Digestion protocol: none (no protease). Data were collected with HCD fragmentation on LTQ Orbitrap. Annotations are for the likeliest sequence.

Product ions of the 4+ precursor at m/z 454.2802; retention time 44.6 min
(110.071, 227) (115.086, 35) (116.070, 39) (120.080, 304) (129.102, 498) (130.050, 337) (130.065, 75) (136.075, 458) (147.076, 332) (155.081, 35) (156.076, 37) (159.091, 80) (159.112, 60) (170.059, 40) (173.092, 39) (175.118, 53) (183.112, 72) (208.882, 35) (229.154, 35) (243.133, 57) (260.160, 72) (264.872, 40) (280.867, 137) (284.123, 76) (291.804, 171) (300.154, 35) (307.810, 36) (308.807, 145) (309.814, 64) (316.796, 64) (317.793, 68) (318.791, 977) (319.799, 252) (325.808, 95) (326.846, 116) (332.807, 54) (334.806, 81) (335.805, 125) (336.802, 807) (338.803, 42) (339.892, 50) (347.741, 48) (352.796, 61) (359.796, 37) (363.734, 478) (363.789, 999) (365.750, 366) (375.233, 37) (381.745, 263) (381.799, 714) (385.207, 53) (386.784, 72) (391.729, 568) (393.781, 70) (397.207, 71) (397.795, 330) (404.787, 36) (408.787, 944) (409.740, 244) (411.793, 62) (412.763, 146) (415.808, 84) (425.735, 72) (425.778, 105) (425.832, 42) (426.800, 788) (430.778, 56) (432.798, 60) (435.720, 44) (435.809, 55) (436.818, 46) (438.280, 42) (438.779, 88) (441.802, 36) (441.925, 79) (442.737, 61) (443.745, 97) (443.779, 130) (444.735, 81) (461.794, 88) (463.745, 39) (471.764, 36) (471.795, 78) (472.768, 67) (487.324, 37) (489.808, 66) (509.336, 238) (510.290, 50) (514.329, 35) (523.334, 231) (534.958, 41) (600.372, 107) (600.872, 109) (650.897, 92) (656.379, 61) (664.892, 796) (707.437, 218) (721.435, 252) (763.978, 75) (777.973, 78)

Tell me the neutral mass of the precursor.
Neutral mass = 4 × (m/z − 1.00728) = 1813.092 Da.

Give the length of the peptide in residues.
Residue count: 15.

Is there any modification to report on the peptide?
No, none to report.

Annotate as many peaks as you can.
y1 147.08
y2 260.16
b7++ 441.80
b8++ 523.33
b10++ 600.37
b11++ 664.89
b12++ 721.44
b13++ 777.97
y1-NH3 130.05
y2-NH3 243.13
b7-H2O++ 432.80
b8-H2O++ 514.33
b11-NH3++ 656.38
imm(Y) 136.08
b10++ iso1 600.87

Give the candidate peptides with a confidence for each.
KRRKIVTYPGELLLQ [99%]